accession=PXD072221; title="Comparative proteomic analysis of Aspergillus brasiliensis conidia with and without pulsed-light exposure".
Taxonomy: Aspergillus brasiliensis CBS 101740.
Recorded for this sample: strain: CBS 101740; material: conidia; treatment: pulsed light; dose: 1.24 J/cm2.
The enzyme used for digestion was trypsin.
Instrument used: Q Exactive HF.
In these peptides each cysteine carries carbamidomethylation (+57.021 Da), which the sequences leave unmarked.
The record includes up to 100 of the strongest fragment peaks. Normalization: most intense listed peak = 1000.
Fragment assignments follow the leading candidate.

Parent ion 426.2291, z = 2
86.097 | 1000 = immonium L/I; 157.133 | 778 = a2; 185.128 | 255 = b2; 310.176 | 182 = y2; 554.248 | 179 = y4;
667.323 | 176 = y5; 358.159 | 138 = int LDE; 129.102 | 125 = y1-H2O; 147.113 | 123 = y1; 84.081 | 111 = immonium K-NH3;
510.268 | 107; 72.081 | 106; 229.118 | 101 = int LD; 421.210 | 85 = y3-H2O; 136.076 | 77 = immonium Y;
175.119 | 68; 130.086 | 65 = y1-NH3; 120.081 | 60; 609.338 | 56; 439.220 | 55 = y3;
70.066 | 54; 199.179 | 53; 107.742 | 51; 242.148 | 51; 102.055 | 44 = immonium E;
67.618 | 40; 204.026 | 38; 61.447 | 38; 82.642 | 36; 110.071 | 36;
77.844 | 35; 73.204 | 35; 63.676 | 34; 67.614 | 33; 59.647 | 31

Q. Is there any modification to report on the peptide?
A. No, none.

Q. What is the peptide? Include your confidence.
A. ALLDEYK
ID confidence: 0.99

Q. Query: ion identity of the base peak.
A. The peak at m/z 86.097 is the ion immonium L/I, which here means the immonium ion of leucine or isoleucine.

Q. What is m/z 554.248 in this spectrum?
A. Ion: y4. m/z: 554.248. Corresponds to the last 4 residues (DEYK), charge 1+.

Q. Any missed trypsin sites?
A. No.

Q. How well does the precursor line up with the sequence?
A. Using the theoretical m/z of 426.2291, one obtains an error of 0.0 ppm.